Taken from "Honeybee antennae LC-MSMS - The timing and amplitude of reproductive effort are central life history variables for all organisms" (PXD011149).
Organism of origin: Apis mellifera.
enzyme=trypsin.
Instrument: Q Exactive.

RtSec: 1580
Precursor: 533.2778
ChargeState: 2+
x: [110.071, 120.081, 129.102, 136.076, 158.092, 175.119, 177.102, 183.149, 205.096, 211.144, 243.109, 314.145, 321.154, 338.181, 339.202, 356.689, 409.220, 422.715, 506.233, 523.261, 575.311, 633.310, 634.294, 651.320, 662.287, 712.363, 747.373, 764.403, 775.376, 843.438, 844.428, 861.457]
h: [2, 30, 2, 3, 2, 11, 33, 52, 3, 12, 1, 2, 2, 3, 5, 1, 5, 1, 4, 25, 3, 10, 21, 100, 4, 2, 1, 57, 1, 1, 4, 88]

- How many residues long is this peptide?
  Length: 9 residues.

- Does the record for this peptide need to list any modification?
  No modifications to list.

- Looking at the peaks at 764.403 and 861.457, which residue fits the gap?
  The distance between the peaks is 97.054, which fits the residue mass of proline (P), 97.053.

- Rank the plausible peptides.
  GFPIQNAYR
Reliability: 99%

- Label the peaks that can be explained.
  120.08 [imm(F)] | 136.08 [imm(Y)] | 158.09 [y1-NH3] | 175.12 [y1] | 177.10 [a2] | 183.15 [PI-CO internal] | 205.10 [b2] | 211.14 [PI internal] | 243.11 [QN internal] | 314.15 [QNA internal] | 321.15 [y2-NH3] | 338.18 [y2] | 339.20 [PIQ internal] | 409.22 [y3] | 422.72 [y7-NH3(2+)] | 506.23 [y4-NH3] | 523.26 [y4] | 634.29 [y5-NH3] | 651.32 [y5] | 747.37 [y6-NH3] | 764.40 [y6] | 844.43 [y7-NH3] | 861.46 [y7]

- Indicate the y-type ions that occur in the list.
  y1, y2, y3, y4, y5, y6 and y7.

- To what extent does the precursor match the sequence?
  A theoretical m/z of 533.2774 puts the error at +0.7 ppm.

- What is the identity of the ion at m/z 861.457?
  m/z 861.457 is identified as y7, representing the last 7 residues (PIQNAYR), charge 1+.

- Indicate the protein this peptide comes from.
  Endocuticle structural glycoprotein SgAbd-2 isoform X1 (727392, A0A7M7G2X8), residues 23 to 31.